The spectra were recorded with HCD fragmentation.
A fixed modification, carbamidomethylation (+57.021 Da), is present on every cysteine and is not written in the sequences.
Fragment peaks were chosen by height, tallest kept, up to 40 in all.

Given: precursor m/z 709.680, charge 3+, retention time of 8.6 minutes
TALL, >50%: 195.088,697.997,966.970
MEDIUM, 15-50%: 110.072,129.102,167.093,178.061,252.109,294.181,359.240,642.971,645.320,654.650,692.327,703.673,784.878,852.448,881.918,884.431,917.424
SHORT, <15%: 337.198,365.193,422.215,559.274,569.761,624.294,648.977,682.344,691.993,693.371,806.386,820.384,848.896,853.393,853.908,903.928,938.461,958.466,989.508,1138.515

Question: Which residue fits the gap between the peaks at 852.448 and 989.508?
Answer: Taking the difference yields 137.060, in agreement with histidine (H), residue mass 137.059.

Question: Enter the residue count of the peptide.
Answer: 20 residues.

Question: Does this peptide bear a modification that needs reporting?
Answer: No, none to report.

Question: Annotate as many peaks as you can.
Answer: y(2) +KF at 294.181, y(6) at 682.344, y(8) +GL at 852.448, y(9) +H at 989.508, y(14)²⁺ at 784.878, y(16)²⁺ +GH at 881.918, y(17)²⁺ +L at 938.461, y(18)²⁺ +G at 966.970, b(2) +GH at 195.088, b(3) +G at 252.109, b(4) +L at 365.193, b(5) +G at 422.215, b(6) +H at 559.274, b(11) at 1138.515, b(11)²⁺ at 569.761, b(16)²⁺ at 820.384, b(17)²⁺ +G at 848.896, b(18)²⁺ +H at 917.424, y(18)-NH3²⁺ at 958.466, a(2) at 167.093, a(4) at 337.198, p-H2O³⁺ at 703.673, imm H at 110.072

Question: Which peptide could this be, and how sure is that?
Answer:
1. GHGLGHGHEQQHGLGHGHKF: 0.99

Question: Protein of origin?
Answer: Kininogen-1 (KNG1, P01042), residues 458 to 477.

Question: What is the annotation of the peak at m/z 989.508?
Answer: The peak at m/z 989.508 belongs to y(9), i.e. the last 9 residues (HGLGHGHKF), charge 1+.

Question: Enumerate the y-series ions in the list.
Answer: y2, y6, y8, y9, y14, y16, y17 and y18.